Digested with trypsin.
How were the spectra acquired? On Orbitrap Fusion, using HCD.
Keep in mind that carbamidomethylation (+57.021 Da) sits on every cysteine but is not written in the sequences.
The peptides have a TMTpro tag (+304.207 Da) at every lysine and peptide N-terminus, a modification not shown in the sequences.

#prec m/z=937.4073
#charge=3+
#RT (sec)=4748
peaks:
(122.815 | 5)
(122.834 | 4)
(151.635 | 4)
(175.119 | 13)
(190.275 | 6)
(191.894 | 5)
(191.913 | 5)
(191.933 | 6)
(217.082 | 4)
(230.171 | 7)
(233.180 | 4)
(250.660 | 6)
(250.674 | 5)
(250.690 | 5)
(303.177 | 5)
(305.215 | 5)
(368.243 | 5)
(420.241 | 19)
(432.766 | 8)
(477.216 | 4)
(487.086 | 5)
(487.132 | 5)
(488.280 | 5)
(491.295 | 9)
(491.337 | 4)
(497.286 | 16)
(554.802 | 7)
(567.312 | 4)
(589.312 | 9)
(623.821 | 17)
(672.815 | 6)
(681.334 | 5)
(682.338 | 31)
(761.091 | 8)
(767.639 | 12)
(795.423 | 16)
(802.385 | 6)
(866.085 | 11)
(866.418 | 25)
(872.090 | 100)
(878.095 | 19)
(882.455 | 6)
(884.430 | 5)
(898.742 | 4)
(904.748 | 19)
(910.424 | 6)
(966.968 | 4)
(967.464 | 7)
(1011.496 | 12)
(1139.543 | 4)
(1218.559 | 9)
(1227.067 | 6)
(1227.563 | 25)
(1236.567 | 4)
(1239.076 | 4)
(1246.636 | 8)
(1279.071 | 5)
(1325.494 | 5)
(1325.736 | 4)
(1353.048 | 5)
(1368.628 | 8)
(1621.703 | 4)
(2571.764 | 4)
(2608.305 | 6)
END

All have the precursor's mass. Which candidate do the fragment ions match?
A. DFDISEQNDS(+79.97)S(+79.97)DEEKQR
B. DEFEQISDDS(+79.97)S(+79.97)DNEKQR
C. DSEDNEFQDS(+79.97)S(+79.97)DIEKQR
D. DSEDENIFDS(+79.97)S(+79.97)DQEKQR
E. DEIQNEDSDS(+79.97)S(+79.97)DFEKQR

The peptide is DFDISEQNDS(+79.97)S(+79.97)DEEKQR (A).

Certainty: 0.99
Fragment assignments:
mz,ion
682.338,b3
420.241,b1
904.748,p-H3PO4^3
795.423,b4
497.286,y5^2
175.119,y1
1011.496,b6
589.312,y7-H3PO4^2
432.766,y4^2
1368.628,b9
554.802,y6^2
882.455,b5
672.815,y8-H3PO4^2
368.243,y3^2
303.177,y2
488.280,y5-H2O^2
305.215,cleaved tag
1139.543,b7
567.312,b2
1236.567,b8-NH3